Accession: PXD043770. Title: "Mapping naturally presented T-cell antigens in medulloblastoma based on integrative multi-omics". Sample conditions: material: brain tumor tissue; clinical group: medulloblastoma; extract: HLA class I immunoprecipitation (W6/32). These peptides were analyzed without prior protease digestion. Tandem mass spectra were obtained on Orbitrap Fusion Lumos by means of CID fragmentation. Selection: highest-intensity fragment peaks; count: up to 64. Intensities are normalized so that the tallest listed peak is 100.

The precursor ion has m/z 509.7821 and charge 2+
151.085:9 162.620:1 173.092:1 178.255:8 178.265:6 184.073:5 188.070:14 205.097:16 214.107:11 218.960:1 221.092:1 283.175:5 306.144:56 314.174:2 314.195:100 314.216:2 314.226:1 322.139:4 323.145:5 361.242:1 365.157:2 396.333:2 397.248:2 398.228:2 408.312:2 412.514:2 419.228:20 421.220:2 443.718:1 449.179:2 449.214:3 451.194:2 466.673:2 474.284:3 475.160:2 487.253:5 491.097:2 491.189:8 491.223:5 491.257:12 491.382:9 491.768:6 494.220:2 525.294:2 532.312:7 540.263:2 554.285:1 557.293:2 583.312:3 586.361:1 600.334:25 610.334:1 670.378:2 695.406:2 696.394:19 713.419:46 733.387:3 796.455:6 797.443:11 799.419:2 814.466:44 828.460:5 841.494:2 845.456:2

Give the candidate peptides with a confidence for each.
TALSNLITW
Certainty: 99%
Other contenders: none

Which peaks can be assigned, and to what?
- 173.092: b2
- 205.097: y1
- 306.144: y2
- 419.228: y3
- 487.253: b5
- 532.312: y4
- 583.312: b6-NH3
- 600.334: b6
- 695.406: b7-H2O
- 696.394: b7-NH3
- 713.419: b7
- 733.387: y6
- 796.455: b8-H2O
- 797.443: b8-NH3
- 814.466: b8
- 828.460: y7-H2O

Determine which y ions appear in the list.
y1, y2, y3, y4 and y6.

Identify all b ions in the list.
b2, b5, b6, b7 and b8.

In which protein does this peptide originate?
Mini-chromosome maintenance complex-binding protein (MCMBP, Q9BTE3), residues 477 to 485.